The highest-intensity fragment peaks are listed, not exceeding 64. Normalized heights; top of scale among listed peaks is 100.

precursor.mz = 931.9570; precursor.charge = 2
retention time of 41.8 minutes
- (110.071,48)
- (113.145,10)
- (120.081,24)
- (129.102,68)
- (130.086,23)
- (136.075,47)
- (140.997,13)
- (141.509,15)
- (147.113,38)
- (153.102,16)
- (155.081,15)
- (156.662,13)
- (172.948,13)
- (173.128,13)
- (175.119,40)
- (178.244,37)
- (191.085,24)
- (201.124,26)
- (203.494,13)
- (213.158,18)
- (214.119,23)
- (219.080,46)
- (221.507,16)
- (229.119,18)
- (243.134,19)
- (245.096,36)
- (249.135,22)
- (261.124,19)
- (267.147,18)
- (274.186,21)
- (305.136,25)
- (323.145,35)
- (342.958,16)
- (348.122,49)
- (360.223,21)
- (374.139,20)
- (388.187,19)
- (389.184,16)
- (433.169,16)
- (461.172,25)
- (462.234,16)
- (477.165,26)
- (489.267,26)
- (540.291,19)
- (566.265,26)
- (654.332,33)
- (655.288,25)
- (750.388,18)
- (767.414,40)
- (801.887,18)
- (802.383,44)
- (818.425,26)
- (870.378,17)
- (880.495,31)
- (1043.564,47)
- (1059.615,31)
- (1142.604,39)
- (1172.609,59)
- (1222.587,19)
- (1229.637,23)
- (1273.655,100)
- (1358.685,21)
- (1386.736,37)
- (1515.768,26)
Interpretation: M(ox)AEELTEYLLNHEVR - 90%
Monoisotopic mass: 1861.8880 Da; Matched intensity: 45%; Cleavages seen: 12 of 14; From protein: UvrABC system protein B (uvrB, A0A2D3LKW3); Taxon: Prevotella intermedia; Measured neutral mass: 1861.899 Da; Residues the ladder does not order: M1-A2, H12-E13
Peak assignments:
  110.071 imm(H)
  136.075 imm(Y)
  155.081 b(2)-CH4SO
  175.119 y(1)
  191.085 a(2)
  201.124 internal EV-CO
  219.080 b(2)
  229.119 internal EV
  243.134 internal EL
  274.186 y(2)
  348.122 b(3)
  477.165 b(4)
  540.291 y(4)
  654.332 y(5)
  750.388 y(6)-NH3
  767.414 y(6)
  880.495 y(7)
  1043.564 y(8)
  1172.609 y(9)
  1273.655 y(10)
  1386.736 y(11)
  1515.768 y(12)
Probable second peptide in the scan: IFPM(ox)ESPNIESIEVNK (2+), giving y(1) 147.113, y(3) 360.223, y(4) 489.267, y(7) 818.425, y(10) 1142.604, y(11) 1229.637, y(12) 1358.685

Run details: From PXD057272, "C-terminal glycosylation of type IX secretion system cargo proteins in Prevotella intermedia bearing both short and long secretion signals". The sample material stems from Prevotella intermedia ATCC 25611 = DSM 20706. Cleavage enzyme: trypsin. Instrument of acquisition: Orbitrap Fusion Lumos.